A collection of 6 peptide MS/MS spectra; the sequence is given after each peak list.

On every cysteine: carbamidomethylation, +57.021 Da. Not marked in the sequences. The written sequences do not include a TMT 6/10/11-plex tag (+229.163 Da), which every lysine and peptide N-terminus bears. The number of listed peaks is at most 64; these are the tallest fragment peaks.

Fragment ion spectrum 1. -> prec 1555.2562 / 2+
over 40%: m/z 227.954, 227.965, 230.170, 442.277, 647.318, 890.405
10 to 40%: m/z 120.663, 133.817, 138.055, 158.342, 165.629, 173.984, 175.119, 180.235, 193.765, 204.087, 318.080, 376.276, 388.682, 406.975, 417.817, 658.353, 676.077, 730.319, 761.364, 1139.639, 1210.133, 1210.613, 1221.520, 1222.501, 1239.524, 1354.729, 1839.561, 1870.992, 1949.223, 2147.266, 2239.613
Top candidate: SNTDNEFSDQVTSTNTPATVLSEGPIR
Probability correct: 90%
Error: -2.3 ppm
Protein: Eukaryotic translation initiation factor 4G1, isoform B (eIF4G1, A8DZ29)
Taxon: Drosophila melanogaster
Measured neutral mass: 3108.498 Da
What each peak is:
175.119: y1+ +R
442.277: y4+ +GPI
658.353: y6+ +SE
1139.639: y11+
1354.729: y13+ +NT
1870.992: y18+
647.318: b4+
761.364: b5+ +N
890.405: b6+ +E
1239.524: b9+ +FSD
1221.520: b9-H2O+
1222.501: b9-NH3+
230.170: tag ion

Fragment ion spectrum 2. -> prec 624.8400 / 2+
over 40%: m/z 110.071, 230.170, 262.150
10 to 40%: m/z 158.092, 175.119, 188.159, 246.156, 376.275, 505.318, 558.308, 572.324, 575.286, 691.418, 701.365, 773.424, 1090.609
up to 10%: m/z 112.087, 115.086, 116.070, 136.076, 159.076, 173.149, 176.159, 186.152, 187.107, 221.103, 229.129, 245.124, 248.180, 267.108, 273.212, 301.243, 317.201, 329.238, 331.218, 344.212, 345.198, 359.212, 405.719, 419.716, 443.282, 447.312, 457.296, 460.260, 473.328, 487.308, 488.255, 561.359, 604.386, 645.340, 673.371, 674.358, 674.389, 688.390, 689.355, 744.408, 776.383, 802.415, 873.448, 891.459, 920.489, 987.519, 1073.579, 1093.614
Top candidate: TEDVVVDSR
Probability correct: 90%
Error: +7.5 ppm
Protein: Nopp140, isoform E (Nopp140, M9PFZ1)
Taxon: Drosophila melanogaster
Measured neutral mass: 1247.665 Da
What each peak is:
175.119: y1+ +R
262.150: y2+ +S
674.389: y6+
331.218: b1+ +T
460.260: b2+ +E
575.286: b3+ +D
674.358: b4+ +V
773.424: b5+ +V
987.519: b7+ +VD
158.092: y1-NH3+
245.124: y2-NH3+
112.087: immonium R-NH3
230.170: tag ion

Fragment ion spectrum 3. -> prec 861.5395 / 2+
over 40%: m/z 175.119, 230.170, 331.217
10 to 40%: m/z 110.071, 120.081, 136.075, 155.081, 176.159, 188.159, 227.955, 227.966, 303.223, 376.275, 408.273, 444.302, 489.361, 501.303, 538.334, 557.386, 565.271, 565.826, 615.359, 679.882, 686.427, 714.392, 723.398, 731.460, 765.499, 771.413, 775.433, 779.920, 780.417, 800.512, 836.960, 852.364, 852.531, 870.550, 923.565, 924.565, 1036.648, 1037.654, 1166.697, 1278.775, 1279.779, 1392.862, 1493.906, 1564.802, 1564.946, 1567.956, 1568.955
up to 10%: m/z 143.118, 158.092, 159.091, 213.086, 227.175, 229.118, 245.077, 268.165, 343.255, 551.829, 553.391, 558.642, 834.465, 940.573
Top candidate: TILEIASPLPGILR
Probability correct: 99%
Error: -0.6 ppm
Protein: Sponge, isoform E (spg, Q9VAS8)
Taxon: Drosophila melanogaster
Measured neutral mass: 1721.064 Da
What each peak is:
175.119: y1+ +R
765.499: y7+
852.531: y8+ +S
923.565: y9+ +A
1036.648: y10+ +I
1278.775: y12+ +LE
331.217: b1+ +T
444.302: b2+ +I
557.386: b3+ +L
686.427: b4+ +E
870.550: b6+ +IA
158.092: y1-NH3+
538.334: y5-NH3+
303.223: a1+
268.165: internal-LPG
230.170: tag ion
1279.779: y12+ 13C

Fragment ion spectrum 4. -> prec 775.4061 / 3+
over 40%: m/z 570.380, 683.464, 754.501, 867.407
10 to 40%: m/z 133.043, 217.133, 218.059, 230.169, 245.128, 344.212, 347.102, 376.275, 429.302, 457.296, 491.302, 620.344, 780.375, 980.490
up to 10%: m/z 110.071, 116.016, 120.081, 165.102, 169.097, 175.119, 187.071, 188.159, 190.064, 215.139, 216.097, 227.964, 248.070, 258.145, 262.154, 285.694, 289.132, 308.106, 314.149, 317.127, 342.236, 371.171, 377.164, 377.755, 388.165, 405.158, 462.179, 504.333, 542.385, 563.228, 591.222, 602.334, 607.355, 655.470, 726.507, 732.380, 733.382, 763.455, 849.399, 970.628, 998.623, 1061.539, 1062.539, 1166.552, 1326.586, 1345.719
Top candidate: NILLAPFCGEISCEDK
Probability correct: 99%
Error: +0.3 ppm
Measured neutral mass: 2323.196 Da
What each peak is:
376.275: y1+ +K
491.302: y2+ +D
620.344: y3+ +E
780.375: y4+ +C
867.407: y5+ +S
980.490: y6+ +I
1166.552: y8+ +GE
1326.586: y9+ +C
344.212: b1+ +N
457.296: b2+ +I
570.380: b3+ +L
683.464: b4+ +L
754.501: b5+ +A
998.623: b7+ +PF
602.334: y3-H2O+
849.399: y5-H2O+
429.302: a2+
542.385: a3+
655.470: a4+
726.507: a5+
970.628: a7+
169.097: internal-AP
187.071: internal-GE
190.064: internal-CG-CO
217.133: internal-PF-CO
218.059: internal-CG
245.128: internal-PF
248.070: internal-SC
308.106: internal-FC
347.102: internal-CGE
405.158: internal-PFC
462.179: internal-PFCG
591.222: internal-PFCGE
120.081: immonium F
133.043: immonium C(cam)
230.169: tag ion

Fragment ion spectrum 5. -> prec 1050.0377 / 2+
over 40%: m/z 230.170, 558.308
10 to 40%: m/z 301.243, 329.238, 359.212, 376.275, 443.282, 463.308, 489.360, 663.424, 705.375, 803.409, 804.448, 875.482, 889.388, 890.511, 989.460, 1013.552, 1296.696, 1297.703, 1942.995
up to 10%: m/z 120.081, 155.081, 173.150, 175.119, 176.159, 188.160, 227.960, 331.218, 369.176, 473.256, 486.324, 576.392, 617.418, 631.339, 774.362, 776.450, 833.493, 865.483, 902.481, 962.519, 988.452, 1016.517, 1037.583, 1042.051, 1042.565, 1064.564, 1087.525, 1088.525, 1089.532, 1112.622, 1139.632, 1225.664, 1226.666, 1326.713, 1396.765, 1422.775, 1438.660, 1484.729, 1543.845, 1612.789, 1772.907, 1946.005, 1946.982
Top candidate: ENWDDVVFSDSISK
Probability correct: 99%
Error: -0.8 ppm
Measured neutral mass: 2098.061 Da
What each peak is:
376.275: y1+ +K
463.308: y2+ +S
576.392: y3+ +I
663.424: y4+ +S
865.483: y6+ +SD
359.212: b1+ +E
473.256: b2+ +N
774.362: b4+ +WD
889.388: b5+ +D
988.452: b6+ +V
1087.525: b7+ +V
331.218: a1+
631.339: a3+
120.081: immonium F
230.170: tag ion
989.460: b6+ 13C
1088.525: b7+ 13C
1089.532: b7+ 13C2

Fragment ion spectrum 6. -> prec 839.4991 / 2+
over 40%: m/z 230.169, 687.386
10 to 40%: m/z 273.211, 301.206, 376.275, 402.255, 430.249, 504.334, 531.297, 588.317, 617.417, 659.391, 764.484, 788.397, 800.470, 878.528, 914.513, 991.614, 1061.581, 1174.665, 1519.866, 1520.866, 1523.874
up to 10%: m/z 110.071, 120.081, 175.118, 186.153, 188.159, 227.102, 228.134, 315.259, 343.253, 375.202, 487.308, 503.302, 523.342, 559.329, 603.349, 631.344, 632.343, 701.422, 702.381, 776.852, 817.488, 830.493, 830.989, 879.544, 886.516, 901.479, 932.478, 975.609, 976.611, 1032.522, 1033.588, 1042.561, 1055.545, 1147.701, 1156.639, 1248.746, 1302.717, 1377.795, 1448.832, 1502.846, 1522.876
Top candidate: AETGVLNFLQK
Probability correct: 99%
Error: -1.8 ppm
Protein: Tripeptidyl-peptidase 2 (TppII, Q9V6K1)
Taxon: Drosophila melanogaster
Measured neutral mass: 1676.984 Da
What each peak is:
376.275: y1+ +K
504.334: y2+ +Q
617.417: y3+ +L
764.484: y4+ +F
878.528: y5+ +N
991.614: y6+ +L
1147.701: y8+ +GV
1248.746: y9+ +T
1377.795: y10+ +E
301.206: b1+ +A
430.249: b2+ +E
531.297: b3+ +T
588.317: b4+ +G
687.386: b5+ +V
800.470: b6+ +L
914.513: b7+ +N
1061.581: b8+ +F
1174.665: b9+ +L
1302.717: b10+ +Q
487.308: y2-NH3+
273.211: a1+
402.255: a2+
503.302: a3+
659.391: a5+
886.516: a7+
1033.588: a8+
830.493: p-H2O++
830.989: p-NH3++
228.134: internal-LN
375.202: internal-LNF
120.081: immonium F
230.169: tag ion

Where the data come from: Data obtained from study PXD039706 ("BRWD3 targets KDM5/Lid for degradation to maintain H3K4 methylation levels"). The sample derives from Drosophila melanogaster. Sample conditions: material: embryos; time: 18-24 h after egg laying; extract: anti-HA immunoprecipitation; mixed conditions: BRWD3-HA IP and Oregon-R control IP, 3 replicates each. Digestion protease: trypsin. Precursors were fragmented using HCD; instrument: Orbitrap Fusion.